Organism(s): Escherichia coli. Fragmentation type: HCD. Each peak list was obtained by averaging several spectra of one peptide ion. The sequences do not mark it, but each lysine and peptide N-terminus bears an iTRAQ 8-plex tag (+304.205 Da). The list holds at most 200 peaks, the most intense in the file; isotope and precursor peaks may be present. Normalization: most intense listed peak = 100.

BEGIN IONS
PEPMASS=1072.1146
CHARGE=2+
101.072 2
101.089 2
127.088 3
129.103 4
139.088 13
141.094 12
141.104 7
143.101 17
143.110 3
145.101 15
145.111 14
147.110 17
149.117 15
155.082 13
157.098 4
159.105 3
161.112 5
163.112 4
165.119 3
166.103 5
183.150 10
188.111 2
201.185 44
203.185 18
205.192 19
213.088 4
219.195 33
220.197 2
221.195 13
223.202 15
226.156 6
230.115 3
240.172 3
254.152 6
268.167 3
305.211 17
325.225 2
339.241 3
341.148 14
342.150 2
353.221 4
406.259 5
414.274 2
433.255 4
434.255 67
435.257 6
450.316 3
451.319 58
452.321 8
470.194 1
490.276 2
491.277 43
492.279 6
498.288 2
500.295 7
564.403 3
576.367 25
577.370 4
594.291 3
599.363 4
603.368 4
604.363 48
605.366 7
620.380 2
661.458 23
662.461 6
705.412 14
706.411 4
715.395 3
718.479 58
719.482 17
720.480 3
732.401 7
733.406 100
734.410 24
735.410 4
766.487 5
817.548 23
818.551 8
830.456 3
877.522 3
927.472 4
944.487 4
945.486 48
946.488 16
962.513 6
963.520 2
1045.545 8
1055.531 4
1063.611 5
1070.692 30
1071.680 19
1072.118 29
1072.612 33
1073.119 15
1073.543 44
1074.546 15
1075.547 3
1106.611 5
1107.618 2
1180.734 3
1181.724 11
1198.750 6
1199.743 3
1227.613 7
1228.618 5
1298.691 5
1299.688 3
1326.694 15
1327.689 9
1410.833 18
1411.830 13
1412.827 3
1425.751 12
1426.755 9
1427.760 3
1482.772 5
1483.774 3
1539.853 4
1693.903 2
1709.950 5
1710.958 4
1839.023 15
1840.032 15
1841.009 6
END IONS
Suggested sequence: EGIEPDQPGVVGPIK 99%
PTMs: only the fixed ones
Calculated mass: 2142.2146 Da
Cleavages seen: 12 of 14
Protein match: Aconitate hydratase B (acnB, P36683)
Position in protein: 207-221
Interpreted peaks: Imm-Q 101.072; PG-CO internal 127.088; GV-CO internal 129.103; PG internal 155.082; GV internal 157.098; PD internal 213.088; PGV internal 254.152; GPI internal 268.167; tag ion 305.211; PDQ internal 341.148; PDQ internal isotope 342.150; PGVV internal 353.221; a1 406.259; b1 434.255; b1 isotope 435.257; y1 451.319; y1 isotope 452.321; EPDQ internal 470.194; b2 491.277; b2 isotope 492.279; y2 564.403; a3 576.367; a3 isotope 577.370; PDQPGV internal 594.291; b3 604.363; b3 isotope 605.366; y3 661.458; y3 isotope 662.461; a4 705.412; a4 isotope 706.411; b4-H2O 715.395; y4 718.479; y4 isotope 719.482; y4 2nd isotope 720.480; b4 733.406; b4 isotope 734.410; b4 2nd isotope 735.410; y5 817.548; y5 isotope 818.551; b5 830.456; b6-H2O 927.472; b6 945.486; b6 isotope 946.488; b7-H2O 1055.531; parent-NH3^2+ 1063.611; parent^2+ 1072.118; parent^2+ isotope 1072.612; parent^2+ 2nd isotope 1073.119; y9-NH3 1181.724; y9 1198.750; y9 isotope 1199.743; b9 1227.613; b9 isotope 1228.618; a10 1298.691; a10 isotope 1299.688; b10 1326.694; b10 isotope 1327.689; y11 1410.833; y11 isotope 1411.830; y11 2nd isotope 1412.827; b11 1425.751; b11 isotope 1426.755; b11 2nd isotope 1427.760; b12 1482.772; b12 isotope 1483.774; y12 1539.853